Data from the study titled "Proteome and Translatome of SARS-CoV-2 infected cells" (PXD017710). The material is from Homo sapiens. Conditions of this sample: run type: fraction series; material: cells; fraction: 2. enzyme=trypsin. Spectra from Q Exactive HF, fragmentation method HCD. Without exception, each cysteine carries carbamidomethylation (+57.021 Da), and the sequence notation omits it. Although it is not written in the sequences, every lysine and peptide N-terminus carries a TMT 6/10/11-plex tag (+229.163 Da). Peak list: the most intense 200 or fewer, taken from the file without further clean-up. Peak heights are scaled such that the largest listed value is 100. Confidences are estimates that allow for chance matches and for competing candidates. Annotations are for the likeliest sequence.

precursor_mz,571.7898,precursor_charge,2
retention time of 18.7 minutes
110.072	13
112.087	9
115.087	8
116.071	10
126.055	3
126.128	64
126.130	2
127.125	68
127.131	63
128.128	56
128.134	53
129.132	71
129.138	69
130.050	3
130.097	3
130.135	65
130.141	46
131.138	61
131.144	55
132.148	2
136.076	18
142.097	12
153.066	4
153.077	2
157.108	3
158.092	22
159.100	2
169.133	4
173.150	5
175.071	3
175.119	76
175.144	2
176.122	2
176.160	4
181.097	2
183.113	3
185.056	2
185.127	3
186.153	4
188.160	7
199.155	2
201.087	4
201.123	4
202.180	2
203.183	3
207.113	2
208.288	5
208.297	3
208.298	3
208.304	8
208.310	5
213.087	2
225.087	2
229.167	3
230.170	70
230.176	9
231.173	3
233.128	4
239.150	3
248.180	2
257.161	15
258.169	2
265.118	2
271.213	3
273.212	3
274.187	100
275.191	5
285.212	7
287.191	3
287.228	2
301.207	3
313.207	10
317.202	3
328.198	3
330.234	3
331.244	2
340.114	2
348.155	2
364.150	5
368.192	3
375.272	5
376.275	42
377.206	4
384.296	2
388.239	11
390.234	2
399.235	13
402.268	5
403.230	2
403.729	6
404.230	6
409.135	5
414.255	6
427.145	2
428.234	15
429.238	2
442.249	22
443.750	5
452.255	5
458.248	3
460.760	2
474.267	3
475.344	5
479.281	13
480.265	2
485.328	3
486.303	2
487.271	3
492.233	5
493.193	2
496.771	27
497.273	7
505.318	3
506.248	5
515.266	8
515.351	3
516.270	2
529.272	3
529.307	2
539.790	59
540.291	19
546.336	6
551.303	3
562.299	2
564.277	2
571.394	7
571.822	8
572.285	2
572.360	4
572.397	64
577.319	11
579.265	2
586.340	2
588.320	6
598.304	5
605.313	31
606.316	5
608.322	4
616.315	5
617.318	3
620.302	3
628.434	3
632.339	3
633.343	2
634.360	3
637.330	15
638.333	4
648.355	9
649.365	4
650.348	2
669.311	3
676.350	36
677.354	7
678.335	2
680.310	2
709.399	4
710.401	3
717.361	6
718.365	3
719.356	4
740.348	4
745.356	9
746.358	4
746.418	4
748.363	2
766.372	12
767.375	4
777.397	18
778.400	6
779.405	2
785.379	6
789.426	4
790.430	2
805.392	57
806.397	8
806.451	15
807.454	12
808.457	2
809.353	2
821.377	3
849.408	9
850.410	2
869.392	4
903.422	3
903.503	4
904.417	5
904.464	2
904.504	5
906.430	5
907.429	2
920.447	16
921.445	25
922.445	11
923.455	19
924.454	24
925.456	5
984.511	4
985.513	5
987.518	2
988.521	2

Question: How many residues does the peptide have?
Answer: 7 residues long.

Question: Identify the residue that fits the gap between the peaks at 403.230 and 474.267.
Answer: Observed difference: 71.037. Matching residue: alanine (A). Residue mass: 71.037.

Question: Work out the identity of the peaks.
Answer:
274.187  y_2
175.119  y_1
129.132  tag reporter
230.170  cleaved tag
129.138  tag reporter
127.125  tag reporter
130.135  tag reporter
126.128  tag reporter
127.131  tag reporter
131.138  tag reporter
539.790  precursor-CH4SO++
805.392  b_5-CH4SO
128.128  tag reporter
131.144  tag reporter
128.134  tag reporter
130.141  tag reporter
676.350  b_4-CH4SO
605.313  b_3-CH4SO
442.249  b_2-CH4SO
158.092  y_1-NH3
540.291  precursor-CH4SO++ 13C
136.076  Imm-Y
637.330  y_5
257.161  y_2-NH3
766.372  y_6
112.087  Imm-R-NH3
806.397  b_5-CH4SO 13C
677.354  b_4-CH4SO 13C
364.150  internal EYA
506.248  b_2
606.316  b_3-CH4SO 13C
275.191  y_2 13C
767.375  y_6 13C
740.348  b_4
377.206  b_1
638.333  y_5 13C
869.392  b_5
157.108  y_1-H2O
474.267  y_4
231.173  cleaved tag 13C
669.311  b_3
620.302  y_5-NH3
403.230  y_3
748.363  y_6-H2O
132.148  tag reporter 13C
904.464  b_6-CH4SO
176.122  y_1 13C
493.193  internal EYAE
126.130  tag reporter

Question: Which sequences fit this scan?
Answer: M(+15.99)EYAEVR
Est. probability: 99%
Lower-ranked matches: none found

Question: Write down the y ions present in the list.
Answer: y1, y2, y3, y4, y5 and y6.